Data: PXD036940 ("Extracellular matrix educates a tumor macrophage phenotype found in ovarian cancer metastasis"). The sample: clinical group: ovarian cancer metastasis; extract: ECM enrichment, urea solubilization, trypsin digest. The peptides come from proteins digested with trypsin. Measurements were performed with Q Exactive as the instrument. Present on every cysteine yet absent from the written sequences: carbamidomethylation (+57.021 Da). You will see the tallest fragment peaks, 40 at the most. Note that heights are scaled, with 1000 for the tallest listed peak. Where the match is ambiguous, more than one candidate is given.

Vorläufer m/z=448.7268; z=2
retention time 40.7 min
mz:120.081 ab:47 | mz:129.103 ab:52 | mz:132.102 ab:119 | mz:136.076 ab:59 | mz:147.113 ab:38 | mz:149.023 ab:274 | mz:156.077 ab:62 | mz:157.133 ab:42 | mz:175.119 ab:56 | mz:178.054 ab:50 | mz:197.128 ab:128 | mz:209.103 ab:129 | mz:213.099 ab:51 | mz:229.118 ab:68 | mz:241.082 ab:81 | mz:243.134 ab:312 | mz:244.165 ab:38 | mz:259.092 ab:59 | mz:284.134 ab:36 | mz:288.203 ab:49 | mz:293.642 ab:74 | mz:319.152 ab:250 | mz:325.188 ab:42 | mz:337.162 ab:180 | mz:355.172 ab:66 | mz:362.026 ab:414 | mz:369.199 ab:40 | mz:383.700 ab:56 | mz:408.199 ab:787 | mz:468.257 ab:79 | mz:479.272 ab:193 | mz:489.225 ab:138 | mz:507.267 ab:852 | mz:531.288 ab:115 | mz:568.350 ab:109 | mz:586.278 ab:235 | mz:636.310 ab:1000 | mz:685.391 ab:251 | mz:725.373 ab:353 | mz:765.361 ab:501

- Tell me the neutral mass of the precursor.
  Using (m/z − 1.00728) × 2, the mass is 895.439 Da.

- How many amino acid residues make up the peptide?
  Residues: 8.

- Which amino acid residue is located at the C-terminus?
  Leucine or isoleucine (L/I)

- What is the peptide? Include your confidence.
  * HAQAVEEL (0.99)

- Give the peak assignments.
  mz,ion
636.310,b6
507.267,b5
408.199,b4
243.134,y2-H2O
319.152,b3-H2O
479.272,a5
337.162,b3
209.103,b2
132.102,y1
241.082,int. EE-H2O
229.118,int. VE
259.092,int. EE

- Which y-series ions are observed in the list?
  y1.

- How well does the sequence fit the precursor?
  The calculated m/z equals 448.7272; accordingly, the error equals -1.0 ppm.

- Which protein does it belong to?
  Myosin-11 (MYH11, P35749), residues 1201 to 1208.

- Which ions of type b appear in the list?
  b2, b3, b4, b5 and b6.